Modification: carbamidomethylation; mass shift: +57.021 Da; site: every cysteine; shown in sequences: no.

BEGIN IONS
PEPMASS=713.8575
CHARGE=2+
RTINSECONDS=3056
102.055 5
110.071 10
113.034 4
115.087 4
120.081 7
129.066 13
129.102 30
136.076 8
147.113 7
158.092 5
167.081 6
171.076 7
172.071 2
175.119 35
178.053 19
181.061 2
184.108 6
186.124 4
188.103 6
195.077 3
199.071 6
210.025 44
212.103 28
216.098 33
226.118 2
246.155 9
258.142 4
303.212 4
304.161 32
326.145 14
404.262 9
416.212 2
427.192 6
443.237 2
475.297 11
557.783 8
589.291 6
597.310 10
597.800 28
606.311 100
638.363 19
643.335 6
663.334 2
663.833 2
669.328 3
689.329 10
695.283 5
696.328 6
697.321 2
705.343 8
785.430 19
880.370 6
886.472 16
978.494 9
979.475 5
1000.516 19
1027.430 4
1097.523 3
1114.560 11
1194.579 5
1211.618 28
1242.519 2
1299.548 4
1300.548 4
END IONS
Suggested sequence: TNPNNTFYATKR
Match probability: 99%
Monoisotopic mass: 1425.7001 Da; Precursor error: +0.3 ppm; Intensity explained: 61%; Source protein: Stress-70 protein, mitochondrial (HSPA9, P38646); Organism: Homo sapiens; Stretches of unproven order: none
Peaks accounted for:
- 120.08: immonium F
- 136.08: immonium Y
- 158.09: y(1)-NH3
- 175.12: y(1)
- 184.11: int(NP-CO)
- 188.10: a(2)
- 199.07: b(2)-NH3
- 212.10: int(NP)
- 216.10: b(2)
- 303.21: y(2)
- 326.15: int(NPN)
- 404.26: y(3)
- 427.19: b(4)
- 475.30: y(4)
- 557.78: y(9)++
- 597.31: y(10)-H2O++
- 597.80: y(10)-NH3++
- 606.31: y(10)++
- 638.36: y(5)
- 663.33: y(11)++
- 663.83: y(11)++ iso1
- 705.34: precursor-NH3++
- 785.43: y(6)
- 886.47: y(7)
- 1000.52: y(8)
- 1097.52: y(9)-NH3
- 1114.56: y(9)
- 1194.58: y(10)-NH3
- 1211.62: y(10)

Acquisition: Sample: Homo sapiens. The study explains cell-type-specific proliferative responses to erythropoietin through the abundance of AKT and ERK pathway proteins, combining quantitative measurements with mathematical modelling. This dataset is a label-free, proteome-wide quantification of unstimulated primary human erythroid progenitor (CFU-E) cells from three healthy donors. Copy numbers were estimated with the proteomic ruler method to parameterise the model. The sample: strain: primary erythroid progenitor (CFU-E) cells; material: whole cell lysate; clinical group: healthy donor; treatment: unstimulated, growth factor deprived; method: label-free LC-MS/MS, Q Exactive. Fragment ions were generated by HCD.